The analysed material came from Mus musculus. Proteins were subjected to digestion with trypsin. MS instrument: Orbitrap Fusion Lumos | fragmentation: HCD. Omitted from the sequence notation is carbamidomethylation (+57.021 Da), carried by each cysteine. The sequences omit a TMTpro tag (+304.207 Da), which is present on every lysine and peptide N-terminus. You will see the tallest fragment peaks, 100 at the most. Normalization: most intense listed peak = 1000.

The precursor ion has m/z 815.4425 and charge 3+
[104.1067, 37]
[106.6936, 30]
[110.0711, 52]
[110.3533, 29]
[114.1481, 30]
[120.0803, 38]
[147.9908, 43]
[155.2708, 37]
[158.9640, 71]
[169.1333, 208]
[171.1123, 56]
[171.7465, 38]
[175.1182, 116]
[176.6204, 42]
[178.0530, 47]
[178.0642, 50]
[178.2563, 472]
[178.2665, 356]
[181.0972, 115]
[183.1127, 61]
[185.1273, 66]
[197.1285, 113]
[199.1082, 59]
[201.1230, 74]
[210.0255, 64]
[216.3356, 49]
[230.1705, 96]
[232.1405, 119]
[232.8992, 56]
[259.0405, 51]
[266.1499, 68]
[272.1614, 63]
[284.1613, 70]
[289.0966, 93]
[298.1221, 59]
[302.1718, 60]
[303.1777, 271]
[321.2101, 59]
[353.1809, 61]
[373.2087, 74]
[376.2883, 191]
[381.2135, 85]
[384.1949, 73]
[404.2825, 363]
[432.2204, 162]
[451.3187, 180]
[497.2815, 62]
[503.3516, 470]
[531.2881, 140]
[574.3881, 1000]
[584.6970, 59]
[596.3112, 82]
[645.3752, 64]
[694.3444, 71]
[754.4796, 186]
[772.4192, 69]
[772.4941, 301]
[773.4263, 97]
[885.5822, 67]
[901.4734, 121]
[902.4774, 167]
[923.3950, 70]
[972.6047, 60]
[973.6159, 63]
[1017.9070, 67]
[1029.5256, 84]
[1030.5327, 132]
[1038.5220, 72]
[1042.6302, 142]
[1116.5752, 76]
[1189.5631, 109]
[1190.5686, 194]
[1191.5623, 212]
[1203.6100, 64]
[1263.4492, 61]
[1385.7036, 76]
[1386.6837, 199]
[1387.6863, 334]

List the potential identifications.
VVAPTISSPVCQEQLVEAGR (prob. 0.99)

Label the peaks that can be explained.
169.1333 internal-PV-CO, 171.1123 internal-VA, 175.1182 y(1)+, 181.0972 internal-PT-H2O, 183.1127 internal-IS-H2O, 197.1285 internal-PV, 199.1082 internal-PT, 201.1230 internal-IS, 232.1405 y(2)+, 266.1499 y(5)++, 284.1613 internal-SPV, 289.0966 internal-CQ, 302.1718 internal-TIS, 303.1777 y(3)+, 376.2883 a(1)+, 404.2825 b(1)+, 432.2204 y(4)+, 503.3516 b(2)+, 531.2881 y(5)+, 574.3881 b(3)+, 754.4796 b(5)-H2O+, 772.4941 b(5)+, 901.4734 y(8)+, 972.6047 b(7)+, 973.6159 b(7)+ M+1, 1029.5256 y(9)+, 1189.5631 y(10)+

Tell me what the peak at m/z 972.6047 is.
m/z 972.6047 is assigned as b(7)+, that is, the first 7 residues (VVAPTIS), charge 1+.

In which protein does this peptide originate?
Talin-1 (Tln1, P26039), residues 722 to 741.

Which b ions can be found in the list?
b1, b2, b3, b5 and b7.

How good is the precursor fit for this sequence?
Error in ppm: -0.4 (calculated m/z 815.4428).